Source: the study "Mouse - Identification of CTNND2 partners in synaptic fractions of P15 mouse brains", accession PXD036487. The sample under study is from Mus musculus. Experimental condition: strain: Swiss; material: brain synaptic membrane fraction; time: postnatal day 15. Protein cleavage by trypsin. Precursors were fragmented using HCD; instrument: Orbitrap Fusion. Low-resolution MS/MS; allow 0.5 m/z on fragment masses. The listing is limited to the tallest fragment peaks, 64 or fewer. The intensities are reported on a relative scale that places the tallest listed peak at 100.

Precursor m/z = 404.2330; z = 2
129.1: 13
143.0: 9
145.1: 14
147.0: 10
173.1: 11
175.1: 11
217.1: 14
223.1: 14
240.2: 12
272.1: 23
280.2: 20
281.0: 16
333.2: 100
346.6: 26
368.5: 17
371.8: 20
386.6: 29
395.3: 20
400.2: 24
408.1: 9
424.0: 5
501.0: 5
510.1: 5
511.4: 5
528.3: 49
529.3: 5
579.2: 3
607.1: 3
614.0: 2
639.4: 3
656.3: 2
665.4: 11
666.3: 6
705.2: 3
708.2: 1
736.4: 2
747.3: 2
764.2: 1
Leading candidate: AAHQKPR, confident, 99%
Explained intensity: 56%; Bonds covered: 6 of 6; Order not shown by the fragments: none
Peak assignments:
129.1: 13 [unassigned]
143.0: 9 [b2]
145.1: 14 [unassigned]
147.0: 10 [unassigned]
173.1: 11 [unassigned]
175.1: 11 [y1]
217.1: 14 [unassigned]
223.1: 14 [unassigned]
240.2: 12 [unassigned]
272.1: 23 [y2]
280.2: 20 [b3]
281.0: 16 [unassigned]
333.2: 100 [y5 2+]
346.6: 26 [unassigned]
368.5: 17 [unassigned]
371.8: 20 [unassigned]
386.6: 29 [unassigned]
395.3: 20 [p-H2O 2+]
400.2: 24 [y3]
408.1: 9 [b4]
424.0: 5 [unassigned]
501.0: 5 [unassigned]
510.1: 5 [unassigned]
511.4: 5 [y4-NH3]
528.3: 49 [y4]
529.3: 5 [y4 iso1]
579.2: 3 [unassigned]
607.1: 3 [unassigned]
614.0: 2 [unassigned]
639.4: 3 [unassigned]
656.3: 2 [unassigned]
665.4: 11 [y5]
666.3: 6 [y5 iso1]
705.2: 3 [unassigned]
708.2: 1 [unassigned]
736.4: 2 [y6]
747.3: 2 [unassigned]
764.2: 1 [unassigned]